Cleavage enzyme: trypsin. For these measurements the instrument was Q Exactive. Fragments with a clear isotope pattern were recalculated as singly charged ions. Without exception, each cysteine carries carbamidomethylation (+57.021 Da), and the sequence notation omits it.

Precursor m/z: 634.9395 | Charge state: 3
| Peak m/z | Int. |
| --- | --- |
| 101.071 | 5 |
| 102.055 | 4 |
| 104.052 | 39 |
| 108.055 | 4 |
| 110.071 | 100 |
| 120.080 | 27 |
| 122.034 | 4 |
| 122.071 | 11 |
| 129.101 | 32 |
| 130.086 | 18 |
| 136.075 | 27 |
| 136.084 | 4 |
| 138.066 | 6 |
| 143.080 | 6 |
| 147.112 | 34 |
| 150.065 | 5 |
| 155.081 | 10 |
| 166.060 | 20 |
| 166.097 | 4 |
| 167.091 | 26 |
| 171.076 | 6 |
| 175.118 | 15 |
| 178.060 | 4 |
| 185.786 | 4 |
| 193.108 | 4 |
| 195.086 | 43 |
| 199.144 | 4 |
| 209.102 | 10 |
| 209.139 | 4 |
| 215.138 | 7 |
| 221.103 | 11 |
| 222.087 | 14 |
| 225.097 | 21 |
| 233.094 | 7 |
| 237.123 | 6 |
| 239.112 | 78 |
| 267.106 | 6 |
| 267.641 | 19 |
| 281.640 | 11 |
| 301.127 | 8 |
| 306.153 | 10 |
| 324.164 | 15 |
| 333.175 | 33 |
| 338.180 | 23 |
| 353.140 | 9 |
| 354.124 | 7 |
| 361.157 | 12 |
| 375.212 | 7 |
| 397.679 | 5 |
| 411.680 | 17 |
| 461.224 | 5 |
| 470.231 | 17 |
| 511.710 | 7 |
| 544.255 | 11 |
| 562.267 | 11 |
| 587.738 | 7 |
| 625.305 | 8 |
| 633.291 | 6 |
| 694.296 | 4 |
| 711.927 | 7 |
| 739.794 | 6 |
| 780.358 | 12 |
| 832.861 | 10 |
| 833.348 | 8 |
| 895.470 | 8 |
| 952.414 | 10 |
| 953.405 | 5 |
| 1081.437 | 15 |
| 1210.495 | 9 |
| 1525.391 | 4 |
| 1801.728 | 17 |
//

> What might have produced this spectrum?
{"THVSHMEEGDFYHGEK": 0.99}

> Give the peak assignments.
immonium E 102.055; immonium M 104.052; immonium H 110.071; immonium F 120.080; y_1-H2O 129.101; y_1-NH3 130.086; immonium Y 136.075; y_1 147.112; y_3(2+) 167.091; internal-HG 195.086; b_2-H2O 221.103; internal-SH 225.097; b_2 239.112; b_5(2+) 281.640; internal-YH 301.127; internal-HVS-H2O 306.153; internal-HVS 324.164; y_3 333.175; b_3 338.180; b_7(2+) 411.680; internal-HVSH 461.224; y_4 470.231; b_5-H2O 544.255; b_5 562.267; y_5 633.291; y_12(2+) 739.794; y_6 780.358; y_14(2+) 832.861; y_8 952.414; y_9 1081.437; y_10 1210.495; y_15 1801.728

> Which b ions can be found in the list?
b2, b3, b5 and b7.

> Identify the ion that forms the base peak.
It is immonium H at m/z 110.071: the immonium ion of histidine.